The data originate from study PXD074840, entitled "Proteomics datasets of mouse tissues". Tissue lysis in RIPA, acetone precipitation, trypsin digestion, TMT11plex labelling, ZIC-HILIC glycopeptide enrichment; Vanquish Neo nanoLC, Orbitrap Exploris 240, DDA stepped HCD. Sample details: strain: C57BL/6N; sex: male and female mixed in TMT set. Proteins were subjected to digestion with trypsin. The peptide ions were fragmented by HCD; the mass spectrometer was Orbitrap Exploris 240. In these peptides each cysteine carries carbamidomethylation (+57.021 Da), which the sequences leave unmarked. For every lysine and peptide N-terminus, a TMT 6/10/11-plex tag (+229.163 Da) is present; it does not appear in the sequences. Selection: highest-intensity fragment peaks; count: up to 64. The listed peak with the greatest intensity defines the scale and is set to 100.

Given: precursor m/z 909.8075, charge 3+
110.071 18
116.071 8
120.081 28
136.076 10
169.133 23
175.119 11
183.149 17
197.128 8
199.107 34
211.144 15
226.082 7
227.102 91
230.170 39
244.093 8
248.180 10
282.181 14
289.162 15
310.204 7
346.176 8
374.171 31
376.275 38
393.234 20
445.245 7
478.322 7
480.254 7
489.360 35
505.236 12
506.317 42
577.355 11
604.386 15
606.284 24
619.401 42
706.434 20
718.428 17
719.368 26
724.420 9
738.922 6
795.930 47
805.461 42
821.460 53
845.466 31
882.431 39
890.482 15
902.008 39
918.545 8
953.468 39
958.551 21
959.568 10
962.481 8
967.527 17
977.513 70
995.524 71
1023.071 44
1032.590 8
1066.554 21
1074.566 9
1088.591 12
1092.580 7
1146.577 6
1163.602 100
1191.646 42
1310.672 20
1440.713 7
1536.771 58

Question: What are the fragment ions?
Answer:
  1163.602 y10
  227.102 int(PE)
  995.524 b7
  977.513 b7-H2O
  1536.771 y13
  821.460 b5
  506.317 b2
  619.401 b3
  1191.646 b9
  230.170 whole tag
  953.468 y8
  882.431 y7
  199.107 int(PE-CO)
  374.171 int(PEF)
  120.081 F immonium
  719.368 y6
  606.284 y5
  169.133 int(PV-CO)
  1066.554 y9
  706.434 b4
  1310.672 y11
  393.234 b1
  183.149 int(PL-CO)
  967.527 a7
  289.162 y2
  890.482 b6-H2O
  211.144 int(PL)
  282.181 int(PLA)
  505.236 y4
  175.119 y1
  136.076 Y immonium
  1074.566 b8-H2O
  197.128 int(PV)
  244.093 int(EN)
  1092.580 b8
  226.082 int(EN-H2O)
  445.245 int(PLAY)
  478.322 a2
  1146.577 y10-NH3

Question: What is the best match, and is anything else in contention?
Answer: YILSDSSPVPEFPLAYLTSENR (confidence 99%)

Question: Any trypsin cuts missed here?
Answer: Missed cleavages: none.

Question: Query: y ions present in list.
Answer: y1, y2, y4, y5, y6, y7, y8, y9, y10, y11 and y13.

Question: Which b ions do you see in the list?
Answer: b1, b2, b3, b4, b5, b7, b8 and b9.